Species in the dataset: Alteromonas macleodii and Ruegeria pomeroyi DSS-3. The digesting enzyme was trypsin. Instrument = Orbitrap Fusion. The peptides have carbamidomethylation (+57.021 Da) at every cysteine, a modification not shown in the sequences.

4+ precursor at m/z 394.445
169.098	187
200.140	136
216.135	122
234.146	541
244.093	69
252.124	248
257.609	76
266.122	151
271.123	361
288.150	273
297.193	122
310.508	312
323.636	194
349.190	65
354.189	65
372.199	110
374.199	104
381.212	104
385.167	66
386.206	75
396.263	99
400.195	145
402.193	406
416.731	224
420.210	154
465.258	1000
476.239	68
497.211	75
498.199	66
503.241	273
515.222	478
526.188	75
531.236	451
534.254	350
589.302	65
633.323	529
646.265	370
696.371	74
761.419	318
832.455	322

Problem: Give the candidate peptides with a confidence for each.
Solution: MRNEDPAKVNGESK
Reliability: 0.99

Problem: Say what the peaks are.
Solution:
- 234.15: y2+
- 420.21: y4+
- 534.25: y5+
- 633.32: y6+
- 761.42: y7+
- 381.21: y7++
- 832.46: y8+
- 416.73: y8++
- 465.26: y9++
- 310.51: y9+++
- 288.15: b2+
- 402.19: b3+
- 531.24: b4+
- 266.12: b4++
- 646.27: b5+
- 323.64: b5++
- 216.14: y2-H2O+
- 271.12: b2-NH3+
- 385.17: b3-NH3+
- 257.61: b4-NH3++
- 374.20: a3+
- 503.24: a4+
- 169.10: internal PA
- 200.14: internal AK
- 244.09: internal NE
- 297.19: internal PAK
- 396.26: internal PAKV
- 400.20: internal RNE
- 515.22: internal RNED

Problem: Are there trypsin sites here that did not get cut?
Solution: The sequence shows 2: after R2 and K8.

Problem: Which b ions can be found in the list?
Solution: b2, b3, b4 and b5.

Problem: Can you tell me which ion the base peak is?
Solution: Peak at m/z 465.258, assigned y9++: the last 9 residues (PAKVNGESK), charge 2+.

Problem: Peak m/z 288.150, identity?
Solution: The ion b2+ accounts for m/z 288.150: the first 2 residues (MR), charge 1+.